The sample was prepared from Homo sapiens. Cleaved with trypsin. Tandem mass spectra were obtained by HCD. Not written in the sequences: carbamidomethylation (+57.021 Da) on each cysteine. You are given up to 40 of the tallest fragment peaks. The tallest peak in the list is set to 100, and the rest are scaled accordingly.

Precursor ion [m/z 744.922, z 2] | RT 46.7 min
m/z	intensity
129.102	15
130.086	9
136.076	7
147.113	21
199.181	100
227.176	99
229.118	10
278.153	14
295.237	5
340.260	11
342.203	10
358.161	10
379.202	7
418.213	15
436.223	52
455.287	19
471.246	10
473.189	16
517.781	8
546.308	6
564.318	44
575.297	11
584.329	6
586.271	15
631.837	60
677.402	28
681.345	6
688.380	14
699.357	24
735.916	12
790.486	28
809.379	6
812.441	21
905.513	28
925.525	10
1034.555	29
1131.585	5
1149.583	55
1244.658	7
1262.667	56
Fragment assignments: 199.18 [a2]; 227.18 [b2]; 631.84 [y11++]; 1262.67 [y11]; 1149.58 [y10]; 436.22 [y4]; 564.32 [y5]; 1034.56 [y9]; 677.40 [y6]; 905.51 [y8]; 790.49 [y7]; 699.36 [b6]; 812.44 [b7]; 147.11 [y1]; 455.29 [b4]; 473.19 [LDED internal]; 129.10 [y1-H2O]; 418.21 [y4-H2O]; 278.15 [y2]; 688.38 [y12++]; 735.92 [precursor-H2O++]; 575.30 [y10++]; 340.26 [b3]; 358.16 [LDE internal]; 471.25 [LLDE internal]; 925.53 [b8]; 342.20 [LLD internal]; 229.12 [LD internal]; 130.09 [y1-NH3]; 517.78 [y9++]; 1244.66 [y11-H2O]; 379.20 [y3]; 546.31 [y5-H2O]; 584.33 [b5]; 681.35 [b6-H2O]
Ranking:
- LLLDEDLIKGTMK - 99%
Chemical formula: C66H117N15O21S
Bond coverage: 12 of 12
Source protein: Outer dynein arm-docking complex subunit 4 (ODAD4, Q96NG3)
Position in protein: 204-216
Organism: Homo sapiens
Neutral mass: 1487.829 Da
Residues the ladder does not order: none